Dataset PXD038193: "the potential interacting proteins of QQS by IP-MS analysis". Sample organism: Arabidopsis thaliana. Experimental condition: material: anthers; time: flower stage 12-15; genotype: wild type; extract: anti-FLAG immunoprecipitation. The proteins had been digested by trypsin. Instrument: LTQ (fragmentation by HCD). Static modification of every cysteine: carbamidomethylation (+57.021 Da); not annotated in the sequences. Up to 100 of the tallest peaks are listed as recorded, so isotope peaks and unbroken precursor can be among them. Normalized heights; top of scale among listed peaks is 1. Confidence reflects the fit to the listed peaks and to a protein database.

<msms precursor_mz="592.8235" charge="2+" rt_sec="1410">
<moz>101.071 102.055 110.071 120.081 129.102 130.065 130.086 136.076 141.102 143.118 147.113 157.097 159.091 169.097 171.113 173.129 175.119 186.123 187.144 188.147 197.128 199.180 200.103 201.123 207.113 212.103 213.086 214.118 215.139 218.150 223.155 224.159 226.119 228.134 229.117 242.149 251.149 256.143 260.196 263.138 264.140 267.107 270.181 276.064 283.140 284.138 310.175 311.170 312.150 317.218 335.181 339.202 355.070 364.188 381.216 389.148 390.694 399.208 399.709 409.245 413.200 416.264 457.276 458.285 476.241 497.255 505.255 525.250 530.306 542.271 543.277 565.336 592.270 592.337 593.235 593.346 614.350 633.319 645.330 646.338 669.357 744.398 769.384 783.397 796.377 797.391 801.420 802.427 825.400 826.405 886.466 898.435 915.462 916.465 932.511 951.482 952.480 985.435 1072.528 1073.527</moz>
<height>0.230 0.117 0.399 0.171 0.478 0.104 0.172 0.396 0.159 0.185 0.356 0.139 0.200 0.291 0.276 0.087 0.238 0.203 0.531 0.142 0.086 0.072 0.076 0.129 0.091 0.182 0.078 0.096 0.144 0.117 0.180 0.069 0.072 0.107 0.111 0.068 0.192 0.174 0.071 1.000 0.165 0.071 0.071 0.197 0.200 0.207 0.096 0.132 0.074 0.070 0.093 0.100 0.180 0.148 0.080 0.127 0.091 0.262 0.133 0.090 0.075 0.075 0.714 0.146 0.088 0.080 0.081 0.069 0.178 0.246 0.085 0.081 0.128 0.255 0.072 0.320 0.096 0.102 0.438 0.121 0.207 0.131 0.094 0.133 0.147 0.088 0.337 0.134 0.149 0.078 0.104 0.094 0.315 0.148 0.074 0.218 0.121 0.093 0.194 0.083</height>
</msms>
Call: VGLNGVDNGALR
Probability correct: 0.99
Monoisotopic mass: 1183.6309 Da
Precursor error: +1.3 ppm
Bonds covered: 8 of 11
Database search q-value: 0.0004
Taxon: Arabidopsis thaliana
Neutral mass: 1183.632 Da
Peaks accounted for: 129.102 (a2); 645.330 (y6); 801.420 (y8); 915.462 (y9); 175.119 (y1); 530.306 (y5); 916.465 (y9 M+1); 364.188 (y7-NH3++); 157.097 (b2); 802.427 (y8 M+1); 744.398 (y7); 646.338 (y6 M+1); 769.384 (b8); 898.435 (y9-NH3); 416.264 (y4); 270.181 (b3)
Probable co-eluting peptide: KFEHPWPANPDPNVK (3+), giving 147.113 (y1); 457.276 (y4); 542.271 (b4); 669.357 (y6); 783.397 (y7); 825.400 (b6); 951.482 (y9)